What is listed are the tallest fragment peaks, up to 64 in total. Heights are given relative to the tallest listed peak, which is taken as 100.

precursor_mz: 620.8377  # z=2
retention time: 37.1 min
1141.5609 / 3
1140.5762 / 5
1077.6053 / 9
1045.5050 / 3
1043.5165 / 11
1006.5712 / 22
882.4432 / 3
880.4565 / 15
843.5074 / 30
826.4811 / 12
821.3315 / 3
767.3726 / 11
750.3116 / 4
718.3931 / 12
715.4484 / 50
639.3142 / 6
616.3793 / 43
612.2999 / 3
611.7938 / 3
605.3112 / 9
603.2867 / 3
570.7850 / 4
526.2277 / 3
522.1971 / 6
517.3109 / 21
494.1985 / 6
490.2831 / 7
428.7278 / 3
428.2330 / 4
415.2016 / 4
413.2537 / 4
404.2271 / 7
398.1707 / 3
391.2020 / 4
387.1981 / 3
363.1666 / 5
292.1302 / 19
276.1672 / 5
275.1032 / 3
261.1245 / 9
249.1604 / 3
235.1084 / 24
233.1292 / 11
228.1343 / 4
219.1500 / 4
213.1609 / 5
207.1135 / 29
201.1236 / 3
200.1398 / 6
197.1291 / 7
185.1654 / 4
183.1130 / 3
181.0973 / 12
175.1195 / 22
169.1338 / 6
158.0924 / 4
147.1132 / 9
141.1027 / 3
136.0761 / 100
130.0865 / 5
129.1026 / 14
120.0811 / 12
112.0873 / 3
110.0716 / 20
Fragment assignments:
y1: 175.1195
y2: 276.1672
y3: 404.2271
y4: 517.3109
y5: 616.3793
y6: 715.4484
y7: 843.5074
y8: 1006.5712
y9: 1077.6053
b2: 235.1084
b3: 398.1707
b4: 526.2277
y1-NH3: 158.0924
y3-NH3: 387.1981
y7-NH3: 826.4811
y7-H2O^2+: 413.2537
a2: 207.1135
internal VL-CO: 185.1654
internal QV-CO: 200.1398
internal VL: 213.1609
internal QV: 228.1343
internal YQ: 292.1302
internal AYQ: 363.1666
internal YQV: 391.2020
immonium R-NH3: 112.0873
immonium Y: 136.0761
Interpretation: YAYQVVLQTR, high, 99%
Mods: none
Share of listed intensity explained: 64%
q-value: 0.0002
Precursor neutral mass: 1239.661 Da

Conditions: The protease used was trypsin. Fragmentation = HCD.